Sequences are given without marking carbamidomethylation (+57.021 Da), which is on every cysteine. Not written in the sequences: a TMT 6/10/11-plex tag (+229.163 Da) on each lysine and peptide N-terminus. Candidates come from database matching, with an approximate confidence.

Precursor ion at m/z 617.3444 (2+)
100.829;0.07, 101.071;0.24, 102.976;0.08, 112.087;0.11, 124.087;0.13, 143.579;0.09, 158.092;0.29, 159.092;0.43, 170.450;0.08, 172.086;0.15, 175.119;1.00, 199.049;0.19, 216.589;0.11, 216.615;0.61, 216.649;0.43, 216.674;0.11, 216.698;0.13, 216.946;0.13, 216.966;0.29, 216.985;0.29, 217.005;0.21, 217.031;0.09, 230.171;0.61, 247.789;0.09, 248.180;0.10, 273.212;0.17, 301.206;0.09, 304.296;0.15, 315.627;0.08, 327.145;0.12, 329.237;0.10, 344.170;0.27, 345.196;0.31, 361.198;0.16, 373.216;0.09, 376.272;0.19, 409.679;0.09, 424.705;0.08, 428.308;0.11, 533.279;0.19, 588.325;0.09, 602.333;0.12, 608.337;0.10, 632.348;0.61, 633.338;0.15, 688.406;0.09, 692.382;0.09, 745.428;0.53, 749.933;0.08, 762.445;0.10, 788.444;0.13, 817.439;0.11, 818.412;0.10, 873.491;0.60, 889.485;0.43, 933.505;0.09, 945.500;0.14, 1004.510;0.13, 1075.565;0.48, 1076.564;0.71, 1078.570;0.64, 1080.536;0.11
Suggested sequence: DTSVLQWR (secure)
Elemental formula: C52[13C]4H89N14[15N]O16
Precursor mass error: +2.1 ppm
Intensity explained: 44%
Backbone bonds with an ion: 7 of 7
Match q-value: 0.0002
Protein match: Echinoderm microtubule-associated protein-like 2 (Eml2, Q6P6T4)
Residues: 640-647
Annotated peaks: 101.071 [Imm-Q], 112.087 [Imm-R-NH3], 158.092 [y1-NH3], 159.092 [Imm-W], 175.119 [y1], 230.171 [tag ion], 344.170 [y2-NH3], 345.196 [b1], 361.198 [y2], 533.279 [b3], 602.333 [y4], 608.337 [p-H2O^2+], 632.348 [b4], 745.428 [b5], 788.444 [y6], 873.491 [b6], 889.485 [y7]

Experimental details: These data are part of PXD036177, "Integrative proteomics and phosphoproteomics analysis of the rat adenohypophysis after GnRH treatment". The sample analysed here came from Rattus norvegicus. Recorded for this sample: material: adenohypophysis; multiplexed conditions: negative control and GnRH (gonadorelin) treated. The proteins had been digested by trypsin. The measurements used Q Exactive HF as the mass spectrometer and HCD for fragmentation.